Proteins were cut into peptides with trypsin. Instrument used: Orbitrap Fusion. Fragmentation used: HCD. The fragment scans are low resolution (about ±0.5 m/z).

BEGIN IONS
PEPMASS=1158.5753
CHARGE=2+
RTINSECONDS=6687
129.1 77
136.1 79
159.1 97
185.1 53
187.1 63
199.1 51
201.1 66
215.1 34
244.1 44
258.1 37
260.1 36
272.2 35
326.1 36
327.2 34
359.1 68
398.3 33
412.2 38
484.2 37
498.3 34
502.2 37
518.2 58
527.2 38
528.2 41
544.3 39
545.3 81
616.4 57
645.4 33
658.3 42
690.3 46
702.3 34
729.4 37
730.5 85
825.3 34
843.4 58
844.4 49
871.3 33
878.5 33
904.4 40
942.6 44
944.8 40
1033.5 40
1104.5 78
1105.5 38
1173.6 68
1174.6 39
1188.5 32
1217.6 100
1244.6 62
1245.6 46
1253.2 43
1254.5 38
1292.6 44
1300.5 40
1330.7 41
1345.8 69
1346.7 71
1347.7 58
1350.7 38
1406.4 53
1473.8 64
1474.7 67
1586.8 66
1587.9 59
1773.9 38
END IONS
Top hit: GQSAAEWLQTAEEADIAWVLK
Probability: 99%
Modified residues: none; Cleavages seen: 11 of 20; Neutral mass: 2315.136 Da; Residues whose order the peaks leave open: G1-E6, E12-D15, L20-K21
Explained peaks: {"y2": 260.1, "y3": 359.1, "y4": 545.3, "y5": 616.4, "y6": 729.4, "y10": 1173.6, "y11": 1244.6, "y12": 1345.8, "y13": 1473.8, "y14": 1586.8, "b6": 544.3, "b7": 730.5, "b8": 843.4, "y1-H2O": 129.1, "b4-H2O": 326.1, "b5-NH3": 398.3, "b8-H2O": 825.3, "b6-NH3 or y4-H2O": 527.2, "immonium W": 159.1, "y10 iso1": 1174.6, "y11 iso1": 1245.6, "y12 iso1": 1346.7, "y13 iso1": 1474.7, "y14 iso1": 1587.9}